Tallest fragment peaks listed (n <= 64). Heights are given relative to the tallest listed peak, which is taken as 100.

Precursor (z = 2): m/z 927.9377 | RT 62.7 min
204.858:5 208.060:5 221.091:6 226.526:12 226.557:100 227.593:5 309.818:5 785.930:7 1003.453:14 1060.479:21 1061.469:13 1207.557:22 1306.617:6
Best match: YGLGASVFGPDQEQC[Carbamidomethyl]VK
ID confidence: 0.90
Mods: carbamidomethylation on C15
Molecular formula: C81H123N21O27S
Monoisotopic mass: 1853.8618 Da
Share of listed intensity explained: 32%
Bond coverage: 5 of 16
Observed mass: 1853.861 Da
Residues whose order the peaks leave open: Y1-G2, L3-S6, P10-K17
Interpreted peaks:
mz,ion
221.091,b2
1003.453,y8
1060.479,y9
1207.557,y10
1306.617,y11

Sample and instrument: The sample was obtained from Fomitopsis pinicola. Peptides were produced with trypsin as the protease. The experiment used Orbitrap Exploris 480 as its mass spectrometer.